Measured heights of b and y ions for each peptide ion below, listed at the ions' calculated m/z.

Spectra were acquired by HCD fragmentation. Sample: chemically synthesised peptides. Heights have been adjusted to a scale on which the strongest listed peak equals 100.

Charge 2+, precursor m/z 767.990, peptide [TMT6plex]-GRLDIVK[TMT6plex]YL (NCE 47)
287.192 16 b1
336.206 13 b4++
443.293 38 b2
556.377 13 b3
620.911 4 b7++
652.423 16 y3
671.404 100 b4
702.442 2 b8++
751.492 11 y4
784.488 11 b5
864.576 4 y5
883.556 16 b6
979.603 2 y6

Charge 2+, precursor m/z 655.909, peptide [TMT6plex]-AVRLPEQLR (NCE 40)
175.119 100 y1
288.203 9 y2
301.207 38 b1
335.234 3 b4++
400.276 21 b2
416.262 27 y3
448.282 19 b6++
456.275 3 y7++
505.809 3 y8++
512.311 20 b7++
556.377 18 b3
568.853 11 b8++
642.357 32 y5
669.461 4 b4
755.441 19 y6
895.556 16 b6
1023.615 6 b7

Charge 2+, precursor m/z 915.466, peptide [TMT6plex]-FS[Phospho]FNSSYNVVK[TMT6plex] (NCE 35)
376.276 100 y1
377.239 39 b1
475.344 49 y2
544.237 4 b2
574.413 18 y3
688.456 21 y4
805.348 5 b4
851.519 18 y5
938.551 11 y6
1025.583 17 y7
1139.626 10 y8
1256.519 3 b8
1286.694 15 y9
1454.656 3 b10

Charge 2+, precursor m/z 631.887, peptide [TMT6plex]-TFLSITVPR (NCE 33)
175.119 56 y1
272.172 100 y2
331.218 90 b1
371.240 19 y3
472.288 19 y4
478.286 46 b2
585.372 13 y5
591.370 40 b3
672.404 35 y6
678.402 35 b4
785.488 21 y7
791.486 21 b5
892.534 40 b6
932.556 37 y8
991.603 25 b7

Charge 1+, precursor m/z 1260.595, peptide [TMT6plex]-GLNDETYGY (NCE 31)
287.192 15 b1
400.276 19 b2
514.319 18 b3
629.346 100 b4
758.388 58 b5
859.436 50 b6
1022.499 25 b7
1079.521 18 b8

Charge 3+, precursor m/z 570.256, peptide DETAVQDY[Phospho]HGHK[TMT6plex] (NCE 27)
245.077 87 b2
346.124 34 b3
376.276 18 y1
417.162 20 b4
475.726 27 y5++
533.239 36 y6++
597.269 48 y7++
646.803 100 y8++
682.322 78 y9++
732.845 82 y10++

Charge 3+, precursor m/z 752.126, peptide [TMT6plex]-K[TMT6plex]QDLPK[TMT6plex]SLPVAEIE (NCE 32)
148.060 28 y1
261.145 47 y2
294.218 6 b1++
358.247 3 b2++
415.760 100 b3++
461.224 3 y4
472.302 19 b4++
587.428 6 b1
657.345 11 y6
699.458 14 b6++
742.974 28 b7++
799.516 67 b8++
830.514 14 b3
848.042 6 b9++
897.576 25 b10++
933.095 25 b11++
943.598 6 b4
997.616 67 b12++

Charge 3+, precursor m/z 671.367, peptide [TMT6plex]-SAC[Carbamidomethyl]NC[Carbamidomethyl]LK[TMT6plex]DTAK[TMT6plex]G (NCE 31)
317.202 12 b1
388.239 9 b2
433.297 10 y2
504.334 11 y3
539.337 7 y6++
548.270 6 b3
595.879 7 y7++
605.382 55 y4
646.846 29 b7++
662.313 7 b4
675.894 15 y8++
704.360 100 b8++
720.409 26 y5
732.916 7 y9++
754.884 14 b9++
790.402 10 b10++
812.931 17 y10++
822.344 10 b5
848.450 32 y11++
935.428 10 b6
1077.667 6 y6

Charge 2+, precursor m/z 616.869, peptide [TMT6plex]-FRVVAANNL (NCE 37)
132.102 10 y1
246.145 21 y2
360.188 5 y3
366.242 15 b4++
377.239 6 b1
401.760 23 b5++
431.225 1 y4
437.279 28 b6++
494.301 100 b7++
533.340 10 b2
551.322 78 b8++
632.408 3 b3
731.477 7 b4
802.514 11 b5
873.551 14 b6
987.594 25 b7
1101.637 6 b8

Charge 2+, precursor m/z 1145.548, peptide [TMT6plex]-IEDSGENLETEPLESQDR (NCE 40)
175.119 89 y1
290.146 8 y2
343.254 47 b1
418.204 8 y3
472.297 40 b2
505.237 60 y4
587.324 100 b3
634.279 11 y5
674.356 20 b4
731.377 20 b5
747.363 3 y6
844.416 96 y7
860.420 36 b6
973.458 13 y8
974.463 71 b7
1074.506 29 y9
1087.547 22 b8
1203.549 13 y10
1216.589 23 b9
1316.633 13 y11
1317.637 14 b10
1430.676 15 y12
1446.680 14 b11
1559.718 3 y13
1616.740 8 y14
1703.772 29 y15
1818.799 7 y16
1947.841 7 y17